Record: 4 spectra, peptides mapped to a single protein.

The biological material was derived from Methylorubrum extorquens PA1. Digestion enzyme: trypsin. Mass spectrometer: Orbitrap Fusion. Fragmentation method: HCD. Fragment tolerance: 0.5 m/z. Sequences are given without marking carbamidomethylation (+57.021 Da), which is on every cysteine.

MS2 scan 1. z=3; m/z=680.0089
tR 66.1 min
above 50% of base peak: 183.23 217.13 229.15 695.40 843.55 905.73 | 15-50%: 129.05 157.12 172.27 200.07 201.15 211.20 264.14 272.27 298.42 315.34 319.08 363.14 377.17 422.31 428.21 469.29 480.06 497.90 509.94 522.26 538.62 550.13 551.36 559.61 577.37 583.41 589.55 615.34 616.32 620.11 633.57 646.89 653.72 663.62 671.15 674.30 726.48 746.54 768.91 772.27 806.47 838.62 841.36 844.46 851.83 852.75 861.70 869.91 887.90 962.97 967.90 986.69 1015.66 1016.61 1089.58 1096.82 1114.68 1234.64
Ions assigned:
m/z 363.14: y3 +TDK
m/z 633.57: y6 +QAA
m/z 746.54: y7 +L
m/z 843.55: y8 +P
m/z 422.31: y8++
m/z 1234.64: y11 +FDE
m/z 869.91: y15++
m/z 905.73: y16++ +A
m/z 962.97: y17++ +D
m/z 229.15: b2 +LD
m/z 428.21: b4 +AQ
m/z 646.89: b11++
m/z 838.62: b15++
m/z 129.05: y1-H2O
m/z 615.34: y6-H2O
m/z 211.20: b2-H2O
m/z 589.55: b10-H2O++
m/z 201.15: a2
m/z 272.27: a3
m/z 674.30: prec-H2O+++
m/z 844.46: y8 isotope
Putative peptide: LDAQTFKFDEPLQAATDK [99%]

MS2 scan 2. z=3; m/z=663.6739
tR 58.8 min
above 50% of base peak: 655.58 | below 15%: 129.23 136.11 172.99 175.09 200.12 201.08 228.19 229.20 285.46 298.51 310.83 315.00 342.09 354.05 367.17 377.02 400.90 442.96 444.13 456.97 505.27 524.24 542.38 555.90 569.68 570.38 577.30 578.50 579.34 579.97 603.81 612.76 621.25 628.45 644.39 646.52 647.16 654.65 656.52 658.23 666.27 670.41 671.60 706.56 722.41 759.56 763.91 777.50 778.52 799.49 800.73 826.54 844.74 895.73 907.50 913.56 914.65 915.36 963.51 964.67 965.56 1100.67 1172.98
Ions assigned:
m/z 175.09: y1 +R
m/z 577.30: y5
m/z 777.50: y7 +AE
m/z 963.51: y9 +GE
m/z 670.41: b6
m/z 799.49: b7 +E
m/z 913.56: b8 +N
m/z 542.38: b10++ +IG
m/z 229.20: y2-NH3
m/z 914.65: b8 isotope
Putative peptide: VRATLEENIGEAETVMAR [99%]

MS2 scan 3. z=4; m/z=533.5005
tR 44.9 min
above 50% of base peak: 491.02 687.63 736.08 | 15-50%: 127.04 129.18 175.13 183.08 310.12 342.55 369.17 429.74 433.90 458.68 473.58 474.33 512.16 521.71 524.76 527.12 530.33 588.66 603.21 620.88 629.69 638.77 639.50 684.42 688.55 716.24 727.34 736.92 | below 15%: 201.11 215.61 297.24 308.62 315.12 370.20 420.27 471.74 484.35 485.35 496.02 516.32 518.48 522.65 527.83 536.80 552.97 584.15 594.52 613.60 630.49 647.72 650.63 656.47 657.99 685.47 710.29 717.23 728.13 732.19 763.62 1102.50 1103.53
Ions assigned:
m/z 175.13: y1 +R
m/z 369.17: y3 +HG
m/z 484.35: y4 +D
m/z 429.74: y7++ +AFR
m/z 552.97: y9++ +MD
m/z 603.21: y10++ +T
m/z 638.77: y11++ +A
m/z 687.63: y12++ +P
m/z 458.68: y12+++
m/z 736.08: y13++ +P
m/z 491.02: y13+++
m/z 315.12: b3 +NTV
m/z 530.33: b5 +NT
m/z 297.24: b3-H2O
m/z 512.16: b5-H2O
m/z 370.20: y3 isotope
Putative peptide: NTVNTMPPATMDAFRDHGR [99%]

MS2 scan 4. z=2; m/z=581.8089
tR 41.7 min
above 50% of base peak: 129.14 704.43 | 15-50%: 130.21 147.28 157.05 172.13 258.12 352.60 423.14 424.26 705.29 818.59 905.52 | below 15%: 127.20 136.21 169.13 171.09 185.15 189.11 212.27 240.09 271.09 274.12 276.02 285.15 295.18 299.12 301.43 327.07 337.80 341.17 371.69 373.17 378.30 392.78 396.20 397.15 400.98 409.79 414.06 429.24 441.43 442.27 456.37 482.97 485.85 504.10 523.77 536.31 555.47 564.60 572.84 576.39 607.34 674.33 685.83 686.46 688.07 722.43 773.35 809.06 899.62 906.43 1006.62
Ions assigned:
m/z 147.28: y1 +K
m/z 276.02: y2 +E
m/z 423.14: y3 +F
m/z 536.31: y4 +I
m/z 607.34: y5 +A
m/z 704.43: y6 +P
m/z 352.60: y6++
m/z 818.59: y7 +N
m/z 409.79: y7++
m/z 905.52: y8 +S
m/z 1006.62: y9 +T
m/z 157.05: b2 +GV
m/z 258.12: b3 +T
m/z 686.46: y6-H2O
m/z 240.09: b3-H2O
m/z 327.07: b4-H2O
m/z 441.43: b5-H2O
m/z 722.43: b8-H2O
m/z 129.14: a2
m/z 572.84: prec-H2O++
m/z 424.26: y3 isotope
m/z 705.29: y6 isotope
m/z 906.43: y8 isotope
Putative peptide: GVTSNPAIFEK [99%]

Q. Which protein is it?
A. Transaldolase (tal, A0AAX3WE21).

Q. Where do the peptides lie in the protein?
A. GVTSNPAIFEK (41-51), NTVNTMPPATMDAFRDHGR (288-306), VRATLEENIGEAETVMAR (307-324), LDAQTFKFDEPLQAATDK (370-387).

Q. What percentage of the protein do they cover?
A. Out of 941 residues, 66; that is 7%.